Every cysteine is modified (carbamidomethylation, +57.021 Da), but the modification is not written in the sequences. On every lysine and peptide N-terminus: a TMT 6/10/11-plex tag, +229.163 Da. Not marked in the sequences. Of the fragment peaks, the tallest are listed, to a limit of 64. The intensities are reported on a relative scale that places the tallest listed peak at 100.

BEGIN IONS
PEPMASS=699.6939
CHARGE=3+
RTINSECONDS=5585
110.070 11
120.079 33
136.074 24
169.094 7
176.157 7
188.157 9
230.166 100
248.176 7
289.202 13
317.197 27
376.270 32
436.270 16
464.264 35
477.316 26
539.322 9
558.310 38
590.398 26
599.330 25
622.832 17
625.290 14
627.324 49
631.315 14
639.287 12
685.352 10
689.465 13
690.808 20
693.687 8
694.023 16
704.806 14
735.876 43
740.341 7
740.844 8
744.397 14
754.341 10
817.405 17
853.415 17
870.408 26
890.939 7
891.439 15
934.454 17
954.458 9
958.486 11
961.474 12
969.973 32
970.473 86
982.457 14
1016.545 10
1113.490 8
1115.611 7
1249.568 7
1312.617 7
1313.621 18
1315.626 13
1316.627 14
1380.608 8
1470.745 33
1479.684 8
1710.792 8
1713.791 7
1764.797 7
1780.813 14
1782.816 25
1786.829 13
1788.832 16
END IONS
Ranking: unassigned

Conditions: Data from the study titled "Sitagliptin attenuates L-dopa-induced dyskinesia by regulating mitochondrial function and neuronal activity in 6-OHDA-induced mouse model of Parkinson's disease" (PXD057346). Material from Mus musculus was analysed. Enzymatic digestion was performed using trypsin. Instrument = Orbitrap Exploris 240; fragmentation = HCD.